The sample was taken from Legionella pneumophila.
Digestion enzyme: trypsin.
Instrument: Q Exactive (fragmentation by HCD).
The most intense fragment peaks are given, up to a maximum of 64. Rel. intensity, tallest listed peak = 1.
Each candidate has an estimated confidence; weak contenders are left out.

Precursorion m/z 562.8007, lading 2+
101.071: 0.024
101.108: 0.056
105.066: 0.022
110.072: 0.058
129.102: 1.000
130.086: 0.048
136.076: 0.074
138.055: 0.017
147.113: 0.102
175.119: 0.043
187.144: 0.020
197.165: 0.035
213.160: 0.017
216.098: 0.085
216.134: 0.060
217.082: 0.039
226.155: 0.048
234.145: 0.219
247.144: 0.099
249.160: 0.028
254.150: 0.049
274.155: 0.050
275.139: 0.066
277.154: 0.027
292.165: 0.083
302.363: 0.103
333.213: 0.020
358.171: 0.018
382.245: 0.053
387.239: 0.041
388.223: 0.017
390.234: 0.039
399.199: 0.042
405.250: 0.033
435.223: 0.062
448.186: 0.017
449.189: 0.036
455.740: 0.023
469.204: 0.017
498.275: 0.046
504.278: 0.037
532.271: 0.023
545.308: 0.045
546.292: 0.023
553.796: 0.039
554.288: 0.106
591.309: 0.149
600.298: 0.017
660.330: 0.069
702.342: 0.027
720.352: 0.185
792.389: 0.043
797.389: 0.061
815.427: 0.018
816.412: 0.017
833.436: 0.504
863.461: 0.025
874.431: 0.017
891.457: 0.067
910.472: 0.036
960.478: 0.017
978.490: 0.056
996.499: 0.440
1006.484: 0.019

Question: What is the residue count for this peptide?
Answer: The peptide has 10 residues.

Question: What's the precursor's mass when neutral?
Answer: 1123.587 Da; that is (m/z − 1.00728) times 2.

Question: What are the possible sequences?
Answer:
1) KYLESNGVSK: almost certain, 99%

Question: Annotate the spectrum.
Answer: 101.108 is a1; 129.102 is y1-H2O; 130.086 is y1-NH3; 136.076 is imm Y; 147.113 is y1; 216.134 is y2-H2O; 217.082 is int. ES; 234.145 is y2; 249.160 is int. YL-CO; 274.155 is b2-H2O; 275.139 is b2-NH3; 277.154 is int. YL; 292.165 is b2; 333.213 is y3; 358.171 is int. SNGV; 387.239 is b3-H2O; 388.223 is b3-NH3; 390.234 is y4; 405.250 is b3; 504.278 is y5; 553.796 is prec-H2O++; 554.288 is prec-NH3++; 591.309 is y6; 702.342 is y7-H2O; 720.352 is y7; 792.389 is b7; 815.427 is y8-H2O; 816.412 is y8-NH3; 833.436 is y8; 863.461 is a8; 874.431 is b8-NH3; 891.457 is b8; 960.478 is b9-H2O; 978.490 is b9; 996.499 is y9

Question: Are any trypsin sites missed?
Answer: The peptide has 1, after K1.

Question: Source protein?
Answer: Large ribosomal subunit protein uL24 (rplX, Q5ZYN2), residues 85 to 94.

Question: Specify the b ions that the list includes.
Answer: b2, b3, b7, b8 and b9.

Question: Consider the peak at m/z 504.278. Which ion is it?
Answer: The peak at m/z 504.278 is assigned to y5, which represents the last 5 residues (NGVSK), charge 1+.